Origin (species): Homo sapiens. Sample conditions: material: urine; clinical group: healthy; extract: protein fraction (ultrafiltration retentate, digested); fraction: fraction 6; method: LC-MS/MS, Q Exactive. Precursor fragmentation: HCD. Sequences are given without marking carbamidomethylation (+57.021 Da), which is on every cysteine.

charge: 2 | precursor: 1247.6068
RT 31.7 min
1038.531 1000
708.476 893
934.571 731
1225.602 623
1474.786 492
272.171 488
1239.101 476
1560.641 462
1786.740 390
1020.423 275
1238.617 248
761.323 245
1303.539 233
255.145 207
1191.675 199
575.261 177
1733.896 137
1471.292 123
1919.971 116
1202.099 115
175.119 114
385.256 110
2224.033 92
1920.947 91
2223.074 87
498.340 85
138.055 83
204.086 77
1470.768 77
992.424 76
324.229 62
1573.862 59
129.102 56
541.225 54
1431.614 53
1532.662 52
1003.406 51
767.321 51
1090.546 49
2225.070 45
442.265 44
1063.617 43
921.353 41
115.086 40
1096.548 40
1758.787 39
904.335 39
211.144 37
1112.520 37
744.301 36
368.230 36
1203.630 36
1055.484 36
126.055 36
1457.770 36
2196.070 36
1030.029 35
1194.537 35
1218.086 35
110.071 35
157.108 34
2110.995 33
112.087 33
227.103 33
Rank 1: TMADRGECVPGEQEPEPILIPR, probability 0.99
PTMs: only the fixed ones | Chemical formula: C105H172N30O36S2 | Error: -0.1 ppm | Protein: Protein AMBP (AMBP, P02760) | Residues: 181-202 | Neutral mass: 2493.199 Da | Residues the ladder does not order: T1-D4, G6-E7, P10-E12, P15-E16, P17-I18
Explained peaks: 112.087: imm(R-17); 157.108: y_1-18; 175.119: y_1; 211.144: PI internal; 227.103: EP internal; 255.145: y_2-17; 272.171: y_2; 324.229: PIL internal; 368.230: y_3-17; 385.256: y_3; 498.340: y_4; 541.225: PGEQE internal; 575.261: b_5; 708.476: y_6; 744.301: b_7-17; 761.323: b_7; 904.335: b_8-17; 921.353: b_8; 934.571: y_8; 992.424: a_9; 1003.406: b_9-17; 1020.423: b_9; 1030.029: y_18-17(2+); 1038.531: y_18(2+); 1055.484: b_19(2+); 1063.617: y_9; 1191.675: y_10; 1239.101: precursor-17(2+); 1303.539: b_12; 1431.614: b_13; 1457.770: y_13-17; 1474.786: y_13; 1560.641: b_14; 1573.862: y_14; 1733.896: y_15; 1786.740: b_16; 1919.971: y_17